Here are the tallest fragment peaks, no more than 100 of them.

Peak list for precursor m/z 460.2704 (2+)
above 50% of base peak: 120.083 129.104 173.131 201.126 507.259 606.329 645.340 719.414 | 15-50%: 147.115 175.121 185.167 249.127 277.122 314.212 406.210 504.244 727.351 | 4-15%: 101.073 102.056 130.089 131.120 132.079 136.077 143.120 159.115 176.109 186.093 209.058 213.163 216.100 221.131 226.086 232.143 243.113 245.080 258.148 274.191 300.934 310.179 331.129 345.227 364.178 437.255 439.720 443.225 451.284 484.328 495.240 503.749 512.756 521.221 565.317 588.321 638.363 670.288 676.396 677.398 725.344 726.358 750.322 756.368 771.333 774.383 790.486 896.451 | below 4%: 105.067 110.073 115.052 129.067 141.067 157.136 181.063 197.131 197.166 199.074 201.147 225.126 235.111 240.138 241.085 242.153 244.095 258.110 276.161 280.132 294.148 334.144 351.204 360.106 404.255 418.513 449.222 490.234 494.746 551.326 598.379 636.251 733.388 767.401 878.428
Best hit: TVIVTGSSR 99%
Theoretical neutral mass: 918.5134 Da | Precursor mass error: +13.9 ppm | Bonds covered: 5 of 8 | Organism: Carnobacterium maltaromaticum | Measured neutral mass: 918.526 Da | Order not shown by the fragments: T1-V2, G6-S8
Matched peaks: 173.13 [a2], 175.12 [y1], 201.13 [b2], 240.14 [int(VTG-H2O)], 258.15 [int(VTG)], 314.21 [b3], 351.20 [y7-H2O 2+], 406.21 [y4], 490.23 [y5-NH3], 507.26 [y5], 588.32 [y6-H2O], 606.33 [y6], 719.41 [y7]
Probably co-isolated: FEGEGGAVR, 2+, precursor 461.23. Ions: 274.19 [y2], 277.12 [b2], 334.14 [b3], 345.23 [y3], 645.34 [y7], 774.38 [y8]

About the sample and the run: The sample: material: bacterial cells; medium: meat simulation medium; time: exponential growth phase. For digestion, trypsin was used. MS instrument: Q Exactive HF-X | fragmentation: HCD.